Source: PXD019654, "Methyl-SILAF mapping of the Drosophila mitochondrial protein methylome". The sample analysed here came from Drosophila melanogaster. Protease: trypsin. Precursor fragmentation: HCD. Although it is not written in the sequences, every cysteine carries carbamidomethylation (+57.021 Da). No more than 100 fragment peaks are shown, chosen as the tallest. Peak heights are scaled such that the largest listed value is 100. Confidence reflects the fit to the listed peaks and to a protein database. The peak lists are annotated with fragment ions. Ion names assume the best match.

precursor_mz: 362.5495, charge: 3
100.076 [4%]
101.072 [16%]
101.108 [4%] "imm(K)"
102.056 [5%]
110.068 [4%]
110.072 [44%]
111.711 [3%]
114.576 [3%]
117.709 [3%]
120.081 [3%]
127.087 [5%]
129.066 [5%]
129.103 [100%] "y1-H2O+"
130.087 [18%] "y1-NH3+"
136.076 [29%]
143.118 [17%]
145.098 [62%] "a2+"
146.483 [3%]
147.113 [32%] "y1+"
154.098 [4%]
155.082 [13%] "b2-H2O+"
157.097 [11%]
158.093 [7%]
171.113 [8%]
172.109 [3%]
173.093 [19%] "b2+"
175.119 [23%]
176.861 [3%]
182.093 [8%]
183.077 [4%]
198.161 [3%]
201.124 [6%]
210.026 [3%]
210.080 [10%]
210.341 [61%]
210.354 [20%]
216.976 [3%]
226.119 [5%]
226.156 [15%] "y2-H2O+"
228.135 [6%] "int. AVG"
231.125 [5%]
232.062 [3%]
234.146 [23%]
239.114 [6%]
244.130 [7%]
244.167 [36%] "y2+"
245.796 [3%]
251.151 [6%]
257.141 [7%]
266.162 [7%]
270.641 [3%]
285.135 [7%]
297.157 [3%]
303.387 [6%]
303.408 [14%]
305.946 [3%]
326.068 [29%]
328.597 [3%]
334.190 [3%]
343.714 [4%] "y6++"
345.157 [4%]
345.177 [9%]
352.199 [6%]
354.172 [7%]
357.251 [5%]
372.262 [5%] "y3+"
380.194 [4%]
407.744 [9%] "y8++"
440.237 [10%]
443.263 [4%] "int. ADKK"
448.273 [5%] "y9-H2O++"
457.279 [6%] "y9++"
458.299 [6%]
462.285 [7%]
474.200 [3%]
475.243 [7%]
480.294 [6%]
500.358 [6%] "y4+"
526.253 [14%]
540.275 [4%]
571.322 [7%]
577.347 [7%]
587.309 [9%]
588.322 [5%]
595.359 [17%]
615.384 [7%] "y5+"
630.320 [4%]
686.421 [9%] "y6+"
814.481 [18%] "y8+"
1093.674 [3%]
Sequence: TAVGAADKKPK (0.99)
Modifications: none; Monoisotopic mass: 1084.6241 Da; Bond coverage: 8 of 10; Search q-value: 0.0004